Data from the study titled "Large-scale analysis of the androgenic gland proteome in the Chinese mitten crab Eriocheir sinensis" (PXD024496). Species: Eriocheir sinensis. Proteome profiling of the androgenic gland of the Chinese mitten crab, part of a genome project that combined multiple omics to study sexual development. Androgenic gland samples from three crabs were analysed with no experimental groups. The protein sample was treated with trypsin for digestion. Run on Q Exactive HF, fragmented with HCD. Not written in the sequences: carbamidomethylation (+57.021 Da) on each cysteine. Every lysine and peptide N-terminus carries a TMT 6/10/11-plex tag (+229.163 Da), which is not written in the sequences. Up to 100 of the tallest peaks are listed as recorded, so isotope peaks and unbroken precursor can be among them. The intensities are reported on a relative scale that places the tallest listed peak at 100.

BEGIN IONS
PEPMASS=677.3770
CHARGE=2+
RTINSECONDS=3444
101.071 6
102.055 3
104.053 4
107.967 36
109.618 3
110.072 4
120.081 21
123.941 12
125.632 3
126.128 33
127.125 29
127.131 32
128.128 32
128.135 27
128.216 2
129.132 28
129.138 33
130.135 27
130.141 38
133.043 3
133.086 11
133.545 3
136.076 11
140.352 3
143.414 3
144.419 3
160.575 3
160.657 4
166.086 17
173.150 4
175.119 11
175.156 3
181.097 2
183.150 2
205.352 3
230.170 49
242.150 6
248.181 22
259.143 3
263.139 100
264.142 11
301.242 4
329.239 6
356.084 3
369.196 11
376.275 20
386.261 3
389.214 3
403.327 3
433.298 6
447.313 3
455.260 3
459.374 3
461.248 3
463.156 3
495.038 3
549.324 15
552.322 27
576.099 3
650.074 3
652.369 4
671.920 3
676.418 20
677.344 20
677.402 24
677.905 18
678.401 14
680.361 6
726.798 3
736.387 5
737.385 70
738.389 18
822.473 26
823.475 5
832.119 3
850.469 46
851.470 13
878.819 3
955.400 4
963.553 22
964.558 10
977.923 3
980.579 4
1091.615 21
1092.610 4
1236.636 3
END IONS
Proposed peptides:
#1 VGYMGILQPF (confidence 99%)
Theoretical neutral mass: 1352.7365 Da; Precursor error: +2.1 ppm; Cleavage: one end was not made by the enzyme
Interpreted peaks: 263.139 [y(2)]; 737.385 [b(5)]; 230.170 [tag ion]; 850.469 [b(6)]; 130.141 [reporter]; 126.128 [reporter]; 129.138 [reporter]; 127.131 [reporter]; 128.128 [reporter]; 127.125 [reporter]; 129.132 [reporter]; 130.135 [reporter]; 128.135 [reporter]; 822.473 [a(6)]; 963.553 [b(7)]; 120.081 [F immonium]; 1091.615 [b(8)]; 738.389 [b(5) iso1]; 166.086 [y(1)]; 549.324 [b(3)]; 851.470 [b(6) iso1]; 264.142 [y(2) iso1]; 136.076 [Y immonium]; 964.558 [b(7) iso1]; 101.071 [Q immonium]; 242.150 [int(LQ)]; 329.239 [b(1)]; 680.361 [b(4)]; 823.475 [a(6) iso1]; 104.053 [M immonium]; 1092.610 [b(8) iso1]; 301.242 [a(1)]; 652.369 [a(4)]; 386.261 [b(2)]